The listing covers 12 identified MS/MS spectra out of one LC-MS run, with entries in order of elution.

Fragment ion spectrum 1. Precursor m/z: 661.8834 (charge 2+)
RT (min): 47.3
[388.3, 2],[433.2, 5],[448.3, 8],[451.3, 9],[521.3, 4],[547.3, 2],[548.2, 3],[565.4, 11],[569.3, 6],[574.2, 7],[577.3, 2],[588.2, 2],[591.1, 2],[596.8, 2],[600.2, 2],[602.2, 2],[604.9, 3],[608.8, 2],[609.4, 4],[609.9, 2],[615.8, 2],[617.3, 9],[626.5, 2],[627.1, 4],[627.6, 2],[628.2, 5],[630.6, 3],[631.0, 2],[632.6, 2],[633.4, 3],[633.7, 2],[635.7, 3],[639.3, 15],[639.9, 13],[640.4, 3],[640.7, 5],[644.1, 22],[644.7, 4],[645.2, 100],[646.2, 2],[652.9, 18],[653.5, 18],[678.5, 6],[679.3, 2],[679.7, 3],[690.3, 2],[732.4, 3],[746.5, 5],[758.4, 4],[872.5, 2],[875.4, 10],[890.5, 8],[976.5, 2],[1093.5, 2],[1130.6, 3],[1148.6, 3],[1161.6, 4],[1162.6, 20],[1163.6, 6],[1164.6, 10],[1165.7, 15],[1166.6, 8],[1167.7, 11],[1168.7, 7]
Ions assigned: 448.3 y4, 577.3 y5, 890.5 y8, 433.2 b1, 633.4 b3, 746.5 b4, 875.4 b5, 976.5 b6, 1148.6 b8, 872.5 y8-H2O, 1130.6 b8-H2O, 652.9 parent-H2O 2+
Peptide call: [+304.2071]-QTVIETTAR [0.90]
Modifications: a TMTpro tag on the N-terminus
Monoisotopic mass: 1321.7526 Da
Protein match: Luciferase-like domain-containing protein (KY5_1627c, A0A291Q577)
Stretches of unproven order: T2-V3, T7-A8

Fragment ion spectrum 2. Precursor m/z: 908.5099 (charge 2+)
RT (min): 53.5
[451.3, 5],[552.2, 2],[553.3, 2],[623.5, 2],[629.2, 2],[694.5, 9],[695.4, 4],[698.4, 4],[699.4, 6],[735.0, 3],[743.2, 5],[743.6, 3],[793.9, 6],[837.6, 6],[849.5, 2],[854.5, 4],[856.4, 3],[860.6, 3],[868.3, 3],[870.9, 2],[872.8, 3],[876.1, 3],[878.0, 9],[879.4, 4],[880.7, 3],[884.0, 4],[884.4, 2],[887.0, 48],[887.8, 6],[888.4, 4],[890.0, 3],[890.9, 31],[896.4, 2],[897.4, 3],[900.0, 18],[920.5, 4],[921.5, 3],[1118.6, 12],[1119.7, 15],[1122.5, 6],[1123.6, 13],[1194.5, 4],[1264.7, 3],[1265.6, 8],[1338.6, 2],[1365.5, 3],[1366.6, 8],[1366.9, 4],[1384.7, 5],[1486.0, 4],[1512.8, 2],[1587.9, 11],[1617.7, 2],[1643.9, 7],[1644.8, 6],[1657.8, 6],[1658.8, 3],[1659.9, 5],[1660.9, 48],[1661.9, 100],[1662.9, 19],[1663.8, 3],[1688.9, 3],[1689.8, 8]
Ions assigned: 451.3 y1, 552.2 y2, 623.5 y3, 694.5 y4, 920.5 y6, 1118.6 y8, 698.4 b6, 896.4 b8, 1122.5 b10, 1264.7 b12, 879.4 b8-NH3, 695.4 y4 isotope
Peptide call: [+42.0106]-TSTPLRPTPEAATK[+304.2071] [0.90]
Modifications: acetylation on the N-terminus and a TMTpro tag on K14
Monoisotopic mass: 1815.0063 Da
Protein match: O-methyltransferase (KY5_6672c, A0A291QIR9)
Stretches of unproven order: T1-R6, P7-T8, P9-E10

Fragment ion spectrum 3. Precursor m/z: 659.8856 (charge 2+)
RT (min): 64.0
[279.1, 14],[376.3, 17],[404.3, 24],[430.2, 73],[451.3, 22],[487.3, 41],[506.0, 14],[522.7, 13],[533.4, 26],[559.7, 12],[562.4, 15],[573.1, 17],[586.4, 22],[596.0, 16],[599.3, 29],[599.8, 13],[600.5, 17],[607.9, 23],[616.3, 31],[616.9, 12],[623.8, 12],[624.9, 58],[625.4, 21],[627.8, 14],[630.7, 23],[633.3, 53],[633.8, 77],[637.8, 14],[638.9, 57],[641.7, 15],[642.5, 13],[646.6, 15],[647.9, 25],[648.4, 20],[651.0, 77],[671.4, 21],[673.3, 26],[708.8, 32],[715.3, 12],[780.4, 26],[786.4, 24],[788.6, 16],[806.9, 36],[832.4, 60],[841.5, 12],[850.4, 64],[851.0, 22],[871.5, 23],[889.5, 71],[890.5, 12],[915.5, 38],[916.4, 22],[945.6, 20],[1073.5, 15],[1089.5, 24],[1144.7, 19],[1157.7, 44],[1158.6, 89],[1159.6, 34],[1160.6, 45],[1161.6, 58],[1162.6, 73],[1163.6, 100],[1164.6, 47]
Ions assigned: 487.3 y4, 616.3 y5, 673.3 y6, 786.4 y7, 915.5 y8, 404.3 b1, 533.4 b2, 832.4 b5, 945.6 b6, 1073.5 b7, 1144.7 b8, 376.3 a1, 651.0 parent-H2O 2+, 916.4 y8 isotope
Peptide call: [+304.2071]-VELGEIQAR [0.99]
Modifications: a TMTpro tag on the N-terminus
Monoisotopic mass: 1317.7577 Da
Protein match: Siderophore biosynthesis non-ribosomal peptide synthetase modules (KY5_3423, A0A291Q9R1)
Stretches of unproven order: none

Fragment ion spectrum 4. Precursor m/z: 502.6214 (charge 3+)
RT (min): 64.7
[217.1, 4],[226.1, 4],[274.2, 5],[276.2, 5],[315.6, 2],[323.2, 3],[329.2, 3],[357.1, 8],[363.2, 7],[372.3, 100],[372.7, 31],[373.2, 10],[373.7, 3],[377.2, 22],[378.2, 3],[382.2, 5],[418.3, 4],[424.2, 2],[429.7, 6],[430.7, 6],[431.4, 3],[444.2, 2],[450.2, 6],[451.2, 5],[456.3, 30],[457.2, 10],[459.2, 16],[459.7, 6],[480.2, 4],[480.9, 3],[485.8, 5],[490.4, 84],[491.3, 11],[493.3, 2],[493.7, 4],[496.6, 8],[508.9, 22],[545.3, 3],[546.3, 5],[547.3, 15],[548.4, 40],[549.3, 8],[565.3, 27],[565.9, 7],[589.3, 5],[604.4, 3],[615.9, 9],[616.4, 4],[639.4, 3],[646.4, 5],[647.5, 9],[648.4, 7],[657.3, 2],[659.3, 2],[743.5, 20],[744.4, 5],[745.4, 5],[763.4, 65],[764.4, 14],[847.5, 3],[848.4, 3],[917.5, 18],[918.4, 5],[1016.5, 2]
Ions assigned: 276.2 y2, 377.2 y3, 490.4 y4, 589.3 y5, 646.4 y6, 743.5 y7, 372.3 y7 2+, 429.7 y8 2+, 418.3 b1, 547.3 b2, 763.4 b4, 430.7 b5 2+, 917.5 b6, 459.2 b6 2+, 1016.5 b7, 508.9 b7 2+, 565.3 b8 2+, 615.9 b9 2+, 496.6 parent-H2O 3+, 378.2 y3 isotope, 491.3 y4 isotope, 744.4 y7 isotope, 764.4 b4 isotope, 918.4 b6 isotope
Peptide call: [+304.2071]-LETDPGVLTTR [0.99]
Modifications: a TMTpro tag on the N-terminus
Monoisotopic mass: 1504.8422 Da
Protein match: Transcription termination factor Rho (rho, A0A291QGB5)
Stretches of unproven order: T10-R11

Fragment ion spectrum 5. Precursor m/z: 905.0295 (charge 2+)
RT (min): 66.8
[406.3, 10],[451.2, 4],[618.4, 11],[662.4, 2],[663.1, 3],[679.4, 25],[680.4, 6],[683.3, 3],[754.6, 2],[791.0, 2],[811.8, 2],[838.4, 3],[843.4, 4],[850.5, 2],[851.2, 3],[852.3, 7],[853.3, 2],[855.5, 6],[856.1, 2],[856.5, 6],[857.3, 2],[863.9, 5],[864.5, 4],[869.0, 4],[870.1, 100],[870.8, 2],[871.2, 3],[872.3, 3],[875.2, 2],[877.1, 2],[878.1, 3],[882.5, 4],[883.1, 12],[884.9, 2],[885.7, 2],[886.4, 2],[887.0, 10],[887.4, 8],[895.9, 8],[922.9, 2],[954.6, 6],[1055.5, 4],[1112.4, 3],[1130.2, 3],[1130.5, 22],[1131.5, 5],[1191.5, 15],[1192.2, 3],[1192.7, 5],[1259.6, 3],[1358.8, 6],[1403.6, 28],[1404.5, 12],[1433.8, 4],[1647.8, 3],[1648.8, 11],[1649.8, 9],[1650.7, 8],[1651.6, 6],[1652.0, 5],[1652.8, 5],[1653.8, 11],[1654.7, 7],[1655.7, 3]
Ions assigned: 451.2 y1, 754.6 y4, 954.6 y6, 1433.8 y11, 683.3 b4, 855.5 b6, 1055.5 b8, 1112.4 b9, 1259.6 b10, 1358.8 b11, 679.4 y3-H2O
Peptide call: [+304.2071]-AHGLGDTVGFVK[+304.2071] [0.90]
Modifications: a TMTpro tag on the N-terminus and a TMTpro tag on K12
Monoisotopic mass: 1808.0442 Da
Protein match: Dihydrolipoyl dehydrogenase (KY5_0322, A0A291Q0T0)
Stretches of unproven order: H2-L4, G5-D6, T7-V8

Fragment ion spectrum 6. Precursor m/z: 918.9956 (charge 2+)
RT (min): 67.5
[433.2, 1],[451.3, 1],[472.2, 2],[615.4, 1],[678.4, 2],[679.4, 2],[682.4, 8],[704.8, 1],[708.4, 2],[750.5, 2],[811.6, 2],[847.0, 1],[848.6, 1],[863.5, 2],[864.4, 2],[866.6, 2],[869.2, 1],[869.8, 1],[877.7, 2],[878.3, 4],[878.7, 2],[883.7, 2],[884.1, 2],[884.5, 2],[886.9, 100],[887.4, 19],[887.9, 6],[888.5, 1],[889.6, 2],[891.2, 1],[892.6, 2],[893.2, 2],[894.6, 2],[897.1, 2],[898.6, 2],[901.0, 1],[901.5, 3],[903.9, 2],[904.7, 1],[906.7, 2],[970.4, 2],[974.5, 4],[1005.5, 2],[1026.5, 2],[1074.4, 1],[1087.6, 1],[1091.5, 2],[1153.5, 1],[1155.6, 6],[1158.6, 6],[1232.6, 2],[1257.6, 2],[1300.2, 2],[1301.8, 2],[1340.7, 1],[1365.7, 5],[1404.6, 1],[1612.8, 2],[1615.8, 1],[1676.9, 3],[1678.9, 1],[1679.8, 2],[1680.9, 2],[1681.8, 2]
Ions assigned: 472.2 y4, 682.4 y6, 974.5 y8, 1158.6 y10, 1257.6 y11, 750.5 b4, 863.5 b5, 1026.5 b6, 1155.6 b7, 1365.7 b9
Peptide call: [+304.2071]-QM[+15.9949]VAIYEPIPAER [0.90]
Modifications: a TMTpro tag on the N-terminus and oxidation on M2
Monoisotopic mass: 1835.9776 Da
Protein match: ABC transport protein BldKB (KY5_5222c, A0A291QEL2)
Stretches of unproven order: Q1-M2, P8-I9, P10-R13

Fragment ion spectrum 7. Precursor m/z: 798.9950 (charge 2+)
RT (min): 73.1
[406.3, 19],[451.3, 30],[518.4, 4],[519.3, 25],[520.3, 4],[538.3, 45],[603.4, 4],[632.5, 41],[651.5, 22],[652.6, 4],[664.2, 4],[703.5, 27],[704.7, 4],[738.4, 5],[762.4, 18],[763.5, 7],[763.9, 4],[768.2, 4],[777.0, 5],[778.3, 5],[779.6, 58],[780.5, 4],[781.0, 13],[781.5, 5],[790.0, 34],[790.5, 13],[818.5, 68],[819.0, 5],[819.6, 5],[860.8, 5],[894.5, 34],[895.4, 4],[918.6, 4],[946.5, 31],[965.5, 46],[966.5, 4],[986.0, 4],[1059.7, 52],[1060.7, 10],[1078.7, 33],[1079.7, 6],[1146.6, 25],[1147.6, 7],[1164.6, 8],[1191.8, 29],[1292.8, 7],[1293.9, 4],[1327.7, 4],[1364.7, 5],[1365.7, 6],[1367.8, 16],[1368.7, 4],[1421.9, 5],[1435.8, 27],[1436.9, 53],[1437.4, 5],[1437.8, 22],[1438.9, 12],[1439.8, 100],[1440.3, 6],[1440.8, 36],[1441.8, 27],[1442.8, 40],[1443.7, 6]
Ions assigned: 451.3 y1, 538.3 y2, 651.5 y3, 779.6 y4, 894.5 y5, 965.5 y6, 1078.7 y7, 1191.8 y8, 406.3 b1, 519.3 b2, 632.5 b3, 703.5 b4, 818.5 b5, 946.5 b6, 1059.7 b7, 1146.6 b8, 762.4 y4-NH3, 918.6 a6, 790.0 parent-H2O 2+, 652.6 y3 isotope, 763.5 y4-NH3 isotope, 780.5 y4 isotope, 895.4 y5 isotope, 966.5 y6 isotope, 1060.7 b7 isotope, 1079.7 y7 isotope, 1147.6 b8 isotope
Peptide call: [+304.2071]-TLLADQLSK[+304.2071] [0.99]
Modifications: a TMTpro tag on the N-terminus and a TMTpro tag on K9
Monoisotopic mass: 1595.9744 Da
Protein match: Putative aminotransferase (KY5_6710c, A0A291QJI4)
Stretches of unproven order: none

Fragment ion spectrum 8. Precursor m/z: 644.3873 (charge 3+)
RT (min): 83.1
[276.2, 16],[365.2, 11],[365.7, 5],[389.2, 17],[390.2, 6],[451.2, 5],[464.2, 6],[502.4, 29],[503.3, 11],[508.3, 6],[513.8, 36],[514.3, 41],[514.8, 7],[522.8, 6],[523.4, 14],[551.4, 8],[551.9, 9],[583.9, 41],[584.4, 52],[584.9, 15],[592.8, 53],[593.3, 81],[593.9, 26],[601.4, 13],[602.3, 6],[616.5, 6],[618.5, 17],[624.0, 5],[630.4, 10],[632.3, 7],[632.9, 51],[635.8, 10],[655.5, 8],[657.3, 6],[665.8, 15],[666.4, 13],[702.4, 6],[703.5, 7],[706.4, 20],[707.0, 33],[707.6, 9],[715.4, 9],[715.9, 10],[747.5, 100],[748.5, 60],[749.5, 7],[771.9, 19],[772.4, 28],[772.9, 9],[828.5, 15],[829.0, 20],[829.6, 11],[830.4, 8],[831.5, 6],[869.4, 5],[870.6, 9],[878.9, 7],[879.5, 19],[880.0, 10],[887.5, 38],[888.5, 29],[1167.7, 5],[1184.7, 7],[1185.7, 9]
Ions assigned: 276.2 y2, 389.2 y3, 502.4 y4, 601.4 y5, 702.4 y6, 887.5 y8, 1184.7 y11, 593.3 y11 2+, 747.5 b4, 522.8 b7 2+, 551.4 b8 2+, 665.8 b10 2+, 715.4 b11 2+, 772.4 b12 2+, 829.0 b13 2+, 879.5 b14 2+, 1167.7 y11-NH3, 583.9 y11-H2O 2+, 630.4 b3-H2O, 513.8 b7-H2O 2+, 706.4 b11-H2O 2+, 390.2 y3 isotope, 503.3 y4 isotope, 602.3 y5 isotope, 748.5 b4 isotope
Peptide call: [+304.2071]-ELTVPTVGQTVILTR [0.99]
Modifications: a TMTpro tag on the N-terminus
Monoisotopic mass: 1930.1424 Da
Protein match: Cobalt-precorrin-4 C11-methyltransferase (KY5_6087c, A0A291QI35)
Stretches of unproven order: E1-V4, P5-V7

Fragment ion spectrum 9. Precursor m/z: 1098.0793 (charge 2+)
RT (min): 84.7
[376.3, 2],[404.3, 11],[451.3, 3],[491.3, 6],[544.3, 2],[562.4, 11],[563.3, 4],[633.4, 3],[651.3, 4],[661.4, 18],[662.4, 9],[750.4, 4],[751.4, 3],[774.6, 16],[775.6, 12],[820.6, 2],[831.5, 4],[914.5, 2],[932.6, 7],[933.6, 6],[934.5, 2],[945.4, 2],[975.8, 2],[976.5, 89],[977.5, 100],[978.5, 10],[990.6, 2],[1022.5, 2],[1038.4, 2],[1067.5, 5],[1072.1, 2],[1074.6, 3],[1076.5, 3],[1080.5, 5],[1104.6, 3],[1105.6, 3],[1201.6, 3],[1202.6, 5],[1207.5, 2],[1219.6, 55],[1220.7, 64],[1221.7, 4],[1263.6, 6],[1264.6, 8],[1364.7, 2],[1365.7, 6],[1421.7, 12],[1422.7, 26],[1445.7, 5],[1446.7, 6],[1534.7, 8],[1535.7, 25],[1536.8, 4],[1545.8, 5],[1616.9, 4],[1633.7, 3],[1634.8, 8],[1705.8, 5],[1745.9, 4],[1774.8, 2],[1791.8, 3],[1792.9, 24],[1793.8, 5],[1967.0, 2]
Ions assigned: 451.3 y3, 651.3 y5, 750.4 y6, 976.5 y8, 1263.6 y11, 1364.7 y12, 1421.7 y13, 1534.7 y14, 1633.7 y15, 1791.8 y17, 404.3 b1, 491.3 b2, 562.4 b3, 661.4 b4, 774.6 b5, 831.5 b6, 932.6 b7, 1104.6 b9, 1219.6 b10, 1445.7 b12, 1074.6 y9-NH3, 1616.9 y15-NH3, 1774.8 y17-NH3, 544.3 b3-H2O, 914.5 b7-H2O, 1201.6 b10-H2O, 1202.6 b10-NH3, 376.3 a1, 662.4 b4 isotope
Peptide call: [+304.2071]-VSAVLGTGDDPEVAEYLR [0.99]
Modifications: a TMTpro tag on the N-terminus
Monoisotopic mass: 2194.1442 Da
Protein match: Alpha/beta hydrolase fold (KY5_7104, A0A291QKM5)
Stretches of unproven order: G8-D9, P11-E12, A14-E15, Y16-R18

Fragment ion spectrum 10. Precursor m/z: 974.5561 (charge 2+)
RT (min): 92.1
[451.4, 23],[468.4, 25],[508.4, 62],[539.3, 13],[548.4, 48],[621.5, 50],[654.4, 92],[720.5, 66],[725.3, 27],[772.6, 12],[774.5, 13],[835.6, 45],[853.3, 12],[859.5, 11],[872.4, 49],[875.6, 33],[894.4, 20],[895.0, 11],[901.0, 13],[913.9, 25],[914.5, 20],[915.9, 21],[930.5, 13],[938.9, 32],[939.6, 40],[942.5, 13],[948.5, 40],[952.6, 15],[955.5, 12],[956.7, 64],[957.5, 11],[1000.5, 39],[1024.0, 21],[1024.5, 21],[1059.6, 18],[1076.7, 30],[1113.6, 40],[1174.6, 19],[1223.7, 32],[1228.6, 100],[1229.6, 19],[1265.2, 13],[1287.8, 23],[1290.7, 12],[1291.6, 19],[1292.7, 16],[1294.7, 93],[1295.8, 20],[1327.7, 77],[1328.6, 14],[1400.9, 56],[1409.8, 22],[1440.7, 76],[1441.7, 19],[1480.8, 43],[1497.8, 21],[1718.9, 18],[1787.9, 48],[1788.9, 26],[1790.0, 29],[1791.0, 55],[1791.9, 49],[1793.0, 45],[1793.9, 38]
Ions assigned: 451.4 y1, 508.4 y2, 621.5 y3, 720.5 y4, 835.6 y5, 948.5 y6, 1076.7 y7, 1223.7 y8, 1294.7 y9, 1409.8 y10, 1480.8 y11, 468.4 b1, 539.3 b2, 654.4 b3, 725.3 b4, 872.4 b5, 1000.5 b6, 1113.6 b7, 1228.6 b8, 1327.7 b9, 1440.7 b10, 1497.8 b11, 930.5 y6-H2O, 1059.6 y7-NH3, 1229.6 b8 isotope, 1295.8 y9 isotope, 1328.6 b9 isotope, 1441.7 b10 isotope
Peptide call: [+304.2071]-YADAFQLDVLGK[+304.2071] [0.99]
Modifications: a TMTpro tag on the N-terminus and a TMTpro tag on K12
Monoisotopic mass: 1947.0963 Da
Protein match: Proline--tRNA ligase (proS, A0A291QGY0)
Stretches of unproven order: none

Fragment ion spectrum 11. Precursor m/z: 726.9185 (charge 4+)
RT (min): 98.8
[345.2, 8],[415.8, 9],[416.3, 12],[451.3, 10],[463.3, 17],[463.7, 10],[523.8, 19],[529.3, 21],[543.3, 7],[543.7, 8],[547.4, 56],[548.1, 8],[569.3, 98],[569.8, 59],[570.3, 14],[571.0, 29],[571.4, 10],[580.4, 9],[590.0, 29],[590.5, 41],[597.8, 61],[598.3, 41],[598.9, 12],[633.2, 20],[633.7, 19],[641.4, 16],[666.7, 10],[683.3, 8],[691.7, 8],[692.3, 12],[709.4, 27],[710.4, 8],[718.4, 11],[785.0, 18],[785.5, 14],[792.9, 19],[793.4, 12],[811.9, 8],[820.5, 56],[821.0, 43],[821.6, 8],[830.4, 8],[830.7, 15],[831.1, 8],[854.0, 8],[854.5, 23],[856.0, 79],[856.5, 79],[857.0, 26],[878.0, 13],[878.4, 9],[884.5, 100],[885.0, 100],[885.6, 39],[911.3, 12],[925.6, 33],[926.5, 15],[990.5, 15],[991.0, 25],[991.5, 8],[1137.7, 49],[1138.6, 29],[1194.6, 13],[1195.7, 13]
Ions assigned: 345.2 y3, 416.3 y4, 529.3 y5, 925.6 y9, 463.3 y9 2+, 1137.7 y11, 569.3 y11 2+, 1194.6 y12, 597.8 y12 2+, 633.2 y13 2+, 830.7 b5, 543.7 b7 2+, 641.4 b9 2+, 785.0 b12 2+, 820.5 b13 2+, 856.5 b14 2+, 884.5 b15 2+, 991.0 b17 2+, 926.5 y9 isotope, 1138.6 y11 isotope
Peptide call: [+304.2071]-LLDIAVRPVTEGAAGPDPDAILAAVR [0.90]
Modifications: a TMTpro tag on the N-terminus
Monoisotopic mass: 2903.6405 Da
Protein match: Putative aminotransferase (KY5_6710c, A0A291QJI4)
Stretches of unproven order: L1-A5, V6-R7, P8-V9, T10-G12, P16-D17, P18-I21, A24-R26

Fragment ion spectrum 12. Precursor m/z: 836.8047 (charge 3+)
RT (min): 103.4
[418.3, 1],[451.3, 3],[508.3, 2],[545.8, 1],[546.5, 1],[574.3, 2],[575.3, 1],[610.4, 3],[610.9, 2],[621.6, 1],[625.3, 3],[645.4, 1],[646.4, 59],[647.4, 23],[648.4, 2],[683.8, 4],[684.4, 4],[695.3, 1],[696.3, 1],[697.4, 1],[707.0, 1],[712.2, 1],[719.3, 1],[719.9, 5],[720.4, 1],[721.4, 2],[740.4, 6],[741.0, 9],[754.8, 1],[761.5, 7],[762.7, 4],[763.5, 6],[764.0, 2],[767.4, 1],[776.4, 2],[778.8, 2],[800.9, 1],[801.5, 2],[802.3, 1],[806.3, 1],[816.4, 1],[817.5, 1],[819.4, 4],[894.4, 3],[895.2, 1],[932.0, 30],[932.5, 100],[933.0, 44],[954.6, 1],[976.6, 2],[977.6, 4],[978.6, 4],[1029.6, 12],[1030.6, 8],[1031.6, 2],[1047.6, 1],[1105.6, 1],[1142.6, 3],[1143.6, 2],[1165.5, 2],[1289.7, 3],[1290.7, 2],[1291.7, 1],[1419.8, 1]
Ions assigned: 932.5 y8, 1029.6 y9, 1142.6 y10, 1289.7 y11, 932.0 y16 2+, 646.4 b3, 610.4 b8 2+, 684.4 b9 2+, 740.4 b10 2+, 647.4 b3 isotope, 1030.6 y9 isotope, 1143.6 y10 isotope, 1290.7 y11 isotope
Peptide call: [+304.2071]-LLDPPLHEFLPDITELSVR [0.99]
Modifications: a TMTpro tag on the N-terminus
Monoisotopic mass: 2507.3960 Da
Stretches of unproven order: L1-D3, P4-E8, D12-R19

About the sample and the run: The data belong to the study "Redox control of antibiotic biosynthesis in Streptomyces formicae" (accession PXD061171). The sample analysed here came from Streptomyces formicae. Sample details: material: whole-cell biomass; medium: SFM agar; time: 5 days growth. enzyme=trypsin. Tandem mass spectra were obtained on Orbitrap Eclipse by means of CID fragmentation. Fragments were measured at unit resolution, so match them within 0.5 m/z.